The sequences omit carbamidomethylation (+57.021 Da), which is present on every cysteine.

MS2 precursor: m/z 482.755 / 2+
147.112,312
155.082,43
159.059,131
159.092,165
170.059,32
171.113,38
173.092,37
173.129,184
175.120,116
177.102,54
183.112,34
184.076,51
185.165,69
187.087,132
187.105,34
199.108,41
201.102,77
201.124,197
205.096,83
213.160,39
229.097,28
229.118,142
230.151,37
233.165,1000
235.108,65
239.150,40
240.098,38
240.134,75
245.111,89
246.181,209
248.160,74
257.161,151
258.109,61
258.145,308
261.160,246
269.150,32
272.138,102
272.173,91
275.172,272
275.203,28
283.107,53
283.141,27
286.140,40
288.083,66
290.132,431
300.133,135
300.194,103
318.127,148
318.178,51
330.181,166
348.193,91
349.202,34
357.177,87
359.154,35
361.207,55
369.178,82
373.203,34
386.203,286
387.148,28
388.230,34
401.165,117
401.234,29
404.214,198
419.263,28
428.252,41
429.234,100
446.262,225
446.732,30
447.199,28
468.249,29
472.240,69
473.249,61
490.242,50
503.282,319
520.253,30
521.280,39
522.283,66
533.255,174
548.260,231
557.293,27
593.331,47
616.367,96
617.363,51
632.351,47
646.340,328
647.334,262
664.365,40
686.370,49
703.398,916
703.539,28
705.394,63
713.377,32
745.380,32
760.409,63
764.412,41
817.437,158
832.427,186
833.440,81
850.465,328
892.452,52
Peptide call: FGLVCVNR
Certainty: good
Formula: C42H69N13O11S | Explained intensity: 11% | Backbone bonds with an ion: 6 of 7 | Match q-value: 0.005 | Organism: Rattus norvegicus | Observed mass: 963.495 Da | Residues whose order the peaks leave open: V6-N7
Labelled peaks: y1 175.120 | a2 177.102 | b2-H2O 187.087 | b2 205.096 | y2-NH3 272.138 | b3 318.178 | y3 388.230 | y4 548.260 | y5 647.334 | y6 760.409 | y7 817.437
Apparently also in the isolation window: IFSIVEQK, 2+, precursor 482.28. Ions: y1 147.112 | b2 261.160 | y2 275.172 | b3 348.193 | y3 404.214 | y4 503.282 | y5 616.367 | y6 703.398 | y7 850.465

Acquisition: This one is from Rattus norvegicus. Conditions of this sample: strain: Sprague-Dawley; material: liver; treatment: disulfiram; dose: 100 mg/kg body weight; medium: standard diet; time: 12 weeks. Proteolysis was carried out with trypsin. Data were collected with HCD fragmentation on Q Exactive.